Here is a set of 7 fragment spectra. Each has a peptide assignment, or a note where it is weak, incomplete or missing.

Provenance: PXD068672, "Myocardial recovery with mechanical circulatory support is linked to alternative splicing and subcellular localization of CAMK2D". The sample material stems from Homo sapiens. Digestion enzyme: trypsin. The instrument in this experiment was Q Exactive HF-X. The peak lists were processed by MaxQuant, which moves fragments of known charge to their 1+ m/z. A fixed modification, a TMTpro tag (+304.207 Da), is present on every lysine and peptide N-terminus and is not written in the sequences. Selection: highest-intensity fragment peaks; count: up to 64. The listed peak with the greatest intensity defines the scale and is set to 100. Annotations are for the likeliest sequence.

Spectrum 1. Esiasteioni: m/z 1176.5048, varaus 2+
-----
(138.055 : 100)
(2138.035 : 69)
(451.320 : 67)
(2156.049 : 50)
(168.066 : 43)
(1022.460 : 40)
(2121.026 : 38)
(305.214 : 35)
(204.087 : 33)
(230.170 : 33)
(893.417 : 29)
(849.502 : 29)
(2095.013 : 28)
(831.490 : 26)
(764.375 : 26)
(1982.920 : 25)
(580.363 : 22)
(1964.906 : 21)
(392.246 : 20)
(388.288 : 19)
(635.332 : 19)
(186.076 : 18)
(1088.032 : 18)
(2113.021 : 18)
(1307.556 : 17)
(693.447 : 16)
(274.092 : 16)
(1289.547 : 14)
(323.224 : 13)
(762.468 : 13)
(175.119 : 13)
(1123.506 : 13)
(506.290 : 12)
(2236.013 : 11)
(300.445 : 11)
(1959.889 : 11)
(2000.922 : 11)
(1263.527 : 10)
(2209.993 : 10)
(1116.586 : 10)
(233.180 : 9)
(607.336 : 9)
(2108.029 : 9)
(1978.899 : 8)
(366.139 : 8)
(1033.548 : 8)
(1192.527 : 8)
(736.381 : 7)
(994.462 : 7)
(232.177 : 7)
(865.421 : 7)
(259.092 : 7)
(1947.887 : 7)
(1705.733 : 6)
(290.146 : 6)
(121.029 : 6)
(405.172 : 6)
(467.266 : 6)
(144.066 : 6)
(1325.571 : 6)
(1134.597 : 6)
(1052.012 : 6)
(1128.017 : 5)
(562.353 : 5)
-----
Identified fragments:
305.214,tag ion
392.246,b1
451.320,y1
506.290,b2
562.353,y2-H2O
580.363,y2
607.336,a3
635.332,b3
693.447,y3
736.381,a4
762.468,y4-H3PO4
764.375,b4
849.502,y5-H3PO4
865.421,a5
893.417,b5
994.462,a6
1022.460,b6
1123.506,b7
1192.527,b8-H3PO4
1307.556,b9-H3PO4
Peptide candidates: {"SNEEEETS(ph)DSS(ph)LEK": "strong, 85%", "SNEEEETSDS(ph)S(ph)LEK": "very weak, 5%"}

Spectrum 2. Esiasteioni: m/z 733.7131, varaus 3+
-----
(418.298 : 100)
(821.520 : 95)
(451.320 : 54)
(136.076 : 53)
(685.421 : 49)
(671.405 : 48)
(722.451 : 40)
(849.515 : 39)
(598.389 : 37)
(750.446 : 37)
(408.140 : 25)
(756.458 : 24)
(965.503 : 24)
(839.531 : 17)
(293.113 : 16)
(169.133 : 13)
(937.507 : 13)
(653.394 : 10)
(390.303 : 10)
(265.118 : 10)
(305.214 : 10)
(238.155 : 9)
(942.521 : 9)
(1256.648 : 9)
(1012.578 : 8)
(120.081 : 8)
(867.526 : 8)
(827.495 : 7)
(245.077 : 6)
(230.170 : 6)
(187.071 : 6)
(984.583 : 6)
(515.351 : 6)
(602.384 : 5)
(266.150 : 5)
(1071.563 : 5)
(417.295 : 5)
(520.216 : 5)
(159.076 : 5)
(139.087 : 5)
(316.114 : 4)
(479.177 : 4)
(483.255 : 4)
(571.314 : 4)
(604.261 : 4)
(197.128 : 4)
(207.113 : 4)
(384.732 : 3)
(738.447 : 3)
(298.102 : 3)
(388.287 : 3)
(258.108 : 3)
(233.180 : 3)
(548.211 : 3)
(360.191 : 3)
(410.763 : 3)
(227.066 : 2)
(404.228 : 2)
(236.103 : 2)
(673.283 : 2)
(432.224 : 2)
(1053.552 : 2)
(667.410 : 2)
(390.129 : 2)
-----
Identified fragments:
120.081,immonium F
136.076,immonium Y
159.076,int AS
169.133,int PV-CO
187.071,int DA
197.128,int PV
227.066,int ED-H2O
245.077,int ED
258.108,int DAA
265.118,int YE-CO
293.113,int YE
298.102,int EDA-H2O
305.214,tag ion
316.114,int EDA
360.191,int PVY
390.129,int YED-H2O
390.303,a1
408.140,int YED
418.298,b1
451.320,y1
479.177,int YEDA
515.351,b2
548.211,int PSS(ph)PV
598.389,y2
602.384,b3
604.261,int PVYED
667.410,y3-H2O
671.405,b4-H3PO4
685.421,y3
738.447,y4-H2O
756.458,y4
827.495,y5
867.526,b6-H3PO4
937.507,a6
942.521,y6
965.503,b6
1053.552,y7-H2O
1071.563,y7
Peptide candidates: {"LPSS(ph)PVYEDAASFK": "very strong, 98%"}

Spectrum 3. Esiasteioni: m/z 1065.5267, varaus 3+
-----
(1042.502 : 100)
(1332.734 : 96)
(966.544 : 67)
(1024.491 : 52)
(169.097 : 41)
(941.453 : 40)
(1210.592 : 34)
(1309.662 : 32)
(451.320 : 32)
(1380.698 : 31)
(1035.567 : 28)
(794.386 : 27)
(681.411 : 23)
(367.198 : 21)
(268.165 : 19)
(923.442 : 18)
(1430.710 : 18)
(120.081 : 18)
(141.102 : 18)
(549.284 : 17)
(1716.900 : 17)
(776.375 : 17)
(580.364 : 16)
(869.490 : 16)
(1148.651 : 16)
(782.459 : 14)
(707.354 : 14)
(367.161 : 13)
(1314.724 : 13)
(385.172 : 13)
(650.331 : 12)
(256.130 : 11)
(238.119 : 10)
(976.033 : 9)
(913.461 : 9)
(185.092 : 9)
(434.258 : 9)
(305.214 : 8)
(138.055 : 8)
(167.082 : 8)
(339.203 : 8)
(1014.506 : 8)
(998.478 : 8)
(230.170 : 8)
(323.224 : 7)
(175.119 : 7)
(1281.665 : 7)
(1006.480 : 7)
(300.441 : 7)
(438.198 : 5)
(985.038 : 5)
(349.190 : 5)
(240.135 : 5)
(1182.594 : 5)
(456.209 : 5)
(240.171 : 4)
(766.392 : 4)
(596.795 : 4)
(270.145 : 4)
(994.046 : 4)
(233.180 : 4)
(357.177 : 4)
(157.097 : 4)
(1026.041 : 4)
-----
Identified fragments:
120.081,immonium F
141.102,int PA-CO
157.097,int PS-CO
167.082,int PS-H2O
169.097,int PA
185.092,int PS
238.119,int PAS-H2O
240.135,int APA
256.130,int PAS
268.165,int PAV
270.145,int TPA
305.214,tag ion
339.203,int PAVA
385.172,int PASE
434.258,b1
451.320,y1
549.284,b2
580.364,y2
650.331,b3
681.411,y3
707.354,b4
766.392,a5
776.375,b5-H2O
782.459,y4
794.386,b5
869.490,y5
913.461,a6
923.442,b6-H2O
941.453,b6
966.544,y6
1014.506,a7
1024.491,b7-H2O
1035.567,y7-H3PO4
1042.502,b7
1148.651,y8-H3PO4
1182.594,a9
1210.592,b9
1281.665,a10
1309.662,b10
1332.734,y10-H3PO4
1380.698,b11
1430.710,y10
1716.900,y14-H3PO4
Peptide candidates: {"EDTGSFTPAVAPASEPSLS(ph)PSTTEK": "very strong, 99%"}

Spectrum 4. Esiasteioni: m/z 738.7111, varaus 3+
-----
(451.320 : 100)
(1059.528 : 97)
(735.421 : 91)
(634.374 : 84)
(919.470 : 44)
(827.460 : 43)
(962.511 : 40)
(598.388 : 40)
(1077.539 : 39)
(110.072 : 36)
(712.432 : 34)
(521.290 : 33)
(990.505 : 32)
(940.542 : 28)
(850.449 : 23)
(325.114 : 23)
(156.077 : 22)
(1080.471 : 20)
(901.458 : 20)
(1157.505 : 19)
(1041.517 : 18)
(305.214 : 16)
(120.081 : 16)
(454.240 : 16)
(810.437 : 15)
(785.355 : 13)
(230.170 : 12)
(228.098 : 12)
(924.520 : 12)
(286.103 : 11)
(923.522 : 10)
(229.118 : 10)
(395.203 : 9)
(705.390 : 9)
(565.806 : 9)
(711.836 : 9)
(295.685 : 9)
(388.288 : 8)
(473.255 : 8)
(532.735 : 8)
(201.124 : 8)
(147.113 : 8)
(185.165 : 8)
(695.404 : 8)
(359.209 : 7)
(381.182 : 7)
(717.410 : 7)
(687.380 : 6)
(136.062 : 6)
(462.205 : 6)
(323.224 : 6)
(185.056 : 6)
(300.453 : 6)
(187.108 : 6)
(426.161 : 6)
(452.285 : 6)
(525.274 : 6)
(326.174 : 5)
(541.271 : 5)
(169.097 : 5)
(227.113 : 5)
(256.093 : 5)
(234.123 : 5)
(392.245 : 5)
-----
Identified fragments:
120.081,immonium F
169.097,int SV-H2O
187.108,int SV
201.124,int LD-CO
229.118,int LD
305.214,tag ion
392.245,b1
451.320,y1
521.290,b2
598.388,y2
634.374,b3
695.404,y3-NH3
712.432,y3
717.410,b4-H2O
735.421,b4
810.437,y4-NH3
827.460,y4
850.449,b5
919.470,b6-H3PO4
923.522,y5-NH3
924.520,y5-NH3 isotope
940.542,y5
990.505,b7-H3PO4
1077.539,b8-H3PO4
1157.505,b8-H2O
Peptide candidates: {"SELTDS(ph)ASVLDNFK": "strong, 95%"}

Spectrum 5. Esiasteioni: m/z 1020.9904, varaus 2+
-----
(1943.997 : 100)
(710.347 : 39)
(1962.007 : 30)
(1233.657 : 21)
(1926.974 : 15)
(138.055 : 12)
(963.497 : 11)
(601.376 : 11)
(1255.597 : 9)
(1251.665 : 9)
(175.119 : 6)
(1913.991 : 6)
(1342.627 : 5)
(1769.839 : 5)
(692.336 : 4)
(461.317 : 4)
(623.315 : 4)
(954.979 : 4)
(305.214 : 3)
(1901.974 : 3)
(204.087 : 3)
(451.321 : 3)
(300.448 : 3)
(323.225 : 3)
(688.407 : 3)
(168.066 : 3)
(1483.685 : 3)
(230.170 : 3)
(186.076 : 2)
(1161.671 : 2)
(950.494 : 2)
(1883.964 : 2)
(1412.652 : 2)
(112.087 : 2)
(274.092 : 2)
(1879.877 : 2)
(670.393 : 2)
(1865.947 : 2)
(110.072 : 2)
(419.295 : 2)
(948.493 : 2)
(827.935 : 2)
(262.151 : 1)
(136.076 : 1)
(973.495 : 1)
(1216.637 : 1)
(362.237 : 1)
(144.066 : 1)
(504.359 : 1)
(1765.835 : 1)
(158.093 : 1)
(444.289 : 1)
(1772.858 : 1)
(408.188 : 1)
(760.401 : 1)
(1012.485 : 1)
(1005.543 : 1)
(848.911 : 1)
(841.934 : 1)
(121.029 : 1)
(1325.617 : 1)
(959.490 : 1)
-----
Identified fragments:
112.087,immonium R-NH3
136.076,immonium Y
158.093,y1-NH3
175.119,y1
262.151,y2
305.214,tag ion
408.188,y3-NH3
461.317,b1
504.359,a2
601.376,b3-H3PO4
623.315,y5
688.407,b4-H3PO4
692.336,y6-H2O
710.347,y6
1005.543,b7-H3PO4
1012.485,prec-NH3^2+
1233.657,b9-H3PO4
1255.597,y11
1342.627,y12
Peptide candidates: {"RAS(ph)SPGYIDSPTYSR": "very strong, 98%"}

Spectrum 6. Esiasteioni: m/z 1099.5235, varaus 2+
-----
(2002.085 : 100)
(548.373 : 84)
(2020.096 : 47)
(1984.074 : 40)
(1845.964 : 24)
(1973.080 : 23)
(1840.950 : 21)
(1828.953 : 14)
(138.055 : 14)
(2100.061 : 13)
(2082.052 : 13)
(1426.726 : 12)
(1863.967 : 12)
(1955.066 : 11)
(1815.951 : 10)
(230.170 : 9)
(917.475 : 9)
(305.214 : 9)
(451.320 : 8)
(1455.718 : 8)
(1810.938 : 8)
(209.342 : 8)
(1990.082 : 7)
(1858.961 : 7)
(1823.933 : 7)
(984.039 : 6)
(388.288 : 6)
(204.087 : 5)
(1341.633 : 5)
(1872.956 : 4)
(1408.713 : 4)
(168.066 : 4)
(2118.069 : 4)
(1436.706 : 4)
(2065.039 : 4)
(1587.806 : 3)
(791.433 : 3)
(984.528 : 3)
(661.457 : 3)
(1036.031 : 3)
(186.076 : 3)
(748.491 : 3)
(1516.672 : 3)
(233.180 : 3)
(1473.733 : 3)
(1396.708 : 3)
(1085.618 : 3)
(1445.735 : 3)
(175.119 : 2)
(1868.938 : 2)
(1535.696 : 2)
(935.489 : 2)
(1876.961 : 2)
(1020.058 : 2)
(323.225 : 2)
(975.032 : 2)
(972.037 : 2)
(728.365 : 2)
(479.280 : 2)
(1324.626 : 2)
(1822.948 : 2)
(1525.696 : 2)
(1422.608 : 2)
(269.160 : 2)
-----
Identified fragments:
305.214,tag ion
451.320,y1
479.280,b2
548.373,y2
661.457,y3
748.491,y4
791.433,b5-H3PO4
935.489,b7-H3PO4
Peptide candidates: {"SSS(ph)SRGSSYS(ph)SIPK": "very weak, 10%", "SSS(ph)SRGS(ph)SYSSIPK": "very weak, 10%", "SSS(ph)SRGSSY(ph)SSIPK": "very weak, 10%", "SSSSRGS(ph)SY(ph)SSIPK": "very weak, 5%"}

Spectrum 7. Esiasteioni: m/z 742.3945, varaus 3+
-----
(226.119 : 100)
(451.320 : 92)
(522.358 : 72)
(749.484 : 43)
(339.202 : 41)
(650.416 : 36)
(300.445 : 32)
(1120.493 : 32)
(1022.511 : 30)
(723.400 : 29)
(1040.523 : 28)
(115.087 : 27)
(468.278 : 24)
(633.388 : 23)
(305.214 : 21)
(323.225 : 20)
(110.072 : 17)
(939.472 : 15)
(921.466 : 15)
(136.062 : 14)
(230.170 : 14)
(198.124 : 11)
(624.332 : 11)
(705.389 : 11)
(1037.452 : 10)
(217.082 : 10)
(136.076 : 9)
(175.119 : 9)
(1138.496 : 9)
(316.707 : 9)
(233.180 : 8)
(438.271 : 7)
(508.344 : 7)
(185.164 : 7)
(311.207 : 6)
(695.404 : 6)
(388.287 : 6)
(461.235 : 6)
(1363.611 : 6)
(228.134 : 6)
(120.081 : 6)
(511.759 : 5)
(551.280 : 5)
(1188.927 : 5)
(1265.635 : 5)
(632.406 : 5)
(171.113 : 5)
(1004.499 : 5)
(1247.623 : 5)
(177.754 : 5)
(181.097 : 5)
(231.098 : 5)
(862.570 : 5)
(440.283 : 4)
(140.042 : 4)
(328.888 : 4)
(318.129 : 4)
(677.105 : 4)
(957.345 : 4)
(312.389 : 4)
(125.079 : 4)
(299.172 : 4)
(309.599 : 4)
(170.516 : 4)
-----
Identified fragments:
136.076,immonium Y
198.124,int PQ-CO
217.082,int TD
226.119,int PQ
228.134,int VQ
299.172,int VQA
305.214,tag ion
318.129,int TDT
339.202,int PQI
438.271,int PQIV
440.283,a1
451.320,y1
468.278,b1
522.358,y2
624.332,b3-H3PO4
632.406,y3-H2O
633.388,y3-NH3
650.416,y3
723.400,b4-H3PO4
749.484,y4
862.570,y5
939.472,b6-H3PO4
1037.452,b6
1040.523,b7-H3PO4
1120.493,b7-H2O
1138.496,b7
1265.635,b9-H3PO4
1363.611,b9
Peptide candidates: {"YSS(ph)VTDTPQIVQAK": "weak, 55%", "YS(ph)SVTDTPQIVQAK": "very weak, 35%", "YSSVT(ph)DTPQIVQAK": "very weak, 5%"}